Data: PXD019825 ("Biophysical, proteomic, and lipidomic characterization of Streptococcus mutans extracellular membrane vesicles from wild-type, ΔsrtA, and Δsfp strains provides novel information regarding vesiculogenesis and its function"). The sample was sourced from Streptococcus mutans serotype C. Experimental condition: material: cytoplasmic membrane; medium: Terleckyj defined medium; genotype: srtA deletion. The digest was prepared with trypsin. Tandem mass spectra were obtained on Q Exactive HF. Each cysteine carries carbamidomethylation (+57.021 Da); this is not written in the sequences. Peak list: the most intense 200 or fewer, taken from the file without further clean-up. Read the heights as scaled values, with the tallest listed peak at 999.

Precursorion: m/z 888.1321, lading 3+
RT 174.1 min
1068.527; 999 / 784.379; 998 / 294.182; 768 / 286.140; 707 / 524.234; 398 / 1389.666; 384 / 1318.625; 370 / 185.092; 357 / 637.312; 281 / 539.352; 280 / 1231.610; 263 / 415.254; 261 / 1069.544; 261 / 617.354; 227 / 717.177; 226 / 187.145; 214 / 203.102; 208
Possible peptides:
1. TTTISLLTSIIEASYGNIFIDDFK, 90%
Molecular formula: C122H192N26O40
Error: -1.7 ppm
Intensity explained: 86%
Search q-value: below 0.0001
Stretches of unproven order: T3-L6, L7-E12, G16-I18, F23-K24
Fragment assignments:
185.092 b2-H2O
203.102 b2
286.140 b3-H2O
294.182 y2
415.254 internal TISL
524.234 y4
617.354 b6
637.312 y5
784.379 y6
1068.527 y9
1231.610 y10
1318.625 y11
1389.666 y12